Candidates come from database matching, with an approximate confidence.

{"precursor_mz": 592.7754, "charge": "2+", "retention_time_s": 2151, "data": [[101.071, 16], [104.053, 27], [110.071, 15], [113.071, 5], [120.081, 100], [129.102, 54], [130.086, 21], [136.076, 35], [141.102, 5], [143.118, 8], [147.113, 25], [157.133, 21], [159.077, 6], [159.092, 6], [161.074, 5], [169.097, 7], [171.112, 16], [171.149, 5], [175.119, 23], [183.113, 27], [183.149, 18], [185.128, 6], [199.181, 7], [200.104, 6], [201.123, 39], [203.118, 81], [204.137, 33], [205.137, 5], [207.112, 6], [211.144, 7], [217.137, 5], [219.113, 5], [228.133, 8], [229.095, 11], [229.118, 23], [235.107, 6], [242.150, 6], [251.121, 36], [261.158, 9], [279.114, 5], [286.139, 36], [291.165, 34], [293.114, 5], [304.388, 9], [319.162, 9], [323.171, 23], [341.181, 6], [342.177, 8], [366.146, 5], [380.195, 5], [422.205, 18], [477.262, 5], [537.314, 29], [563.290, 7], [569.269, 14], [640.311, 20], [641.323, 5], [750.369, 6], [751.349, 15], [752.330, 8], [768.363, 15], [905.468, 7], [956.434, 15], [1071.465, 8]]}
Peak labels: 147.113 [y1 +K] | 204.137 [y2 +G] | 291.165 [y3 +S] | 422.205 [y4 +M] | 569.269 [y5 +F] | 640.311 [y6 +A] | 768.363 [y7 +Q] | 956.434 [y9 +GM] | 1071.465 [y10 +D] | 229.118 [b2 +LD] | 286.139 [b3 +G] | 129.102 [y1-H2O] | 130.086 [y1-NH3] | 750.369 [y7-H2O] | 751.349 [y7-NH3] | 201.123 [a2] | 200.104 [int(QA)] | 219.113 [int(AF)] | 251.121 [int(FM-CO)] | 279.114 [int(FM)] | 366.146 [int(FMS)] | 101.071 [Q immonium] | 104.053 [M immonium] | 120.081 [F immonium]
Top hit: LDGMQAFMSGK [near certain]
Precursor error: -0.3 ppm
Bonds covered: 10 of 10
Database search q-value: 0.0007
Measured neutral mass: 1183.536 Da

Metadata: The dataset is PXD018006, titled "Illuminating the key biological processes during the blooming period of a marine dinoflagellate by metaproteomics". The sample was taken from Prorocentrum donghaiense. Conditions of this sample: material: cells (field phytoplankton); setting: coastal sea, dinoflagellate bloom area; extract: tryptic peptides, high-pH reversed-phase fraction. Protease used: trypsin. Data were collected with HCD fragmentation on Q Exactive HF.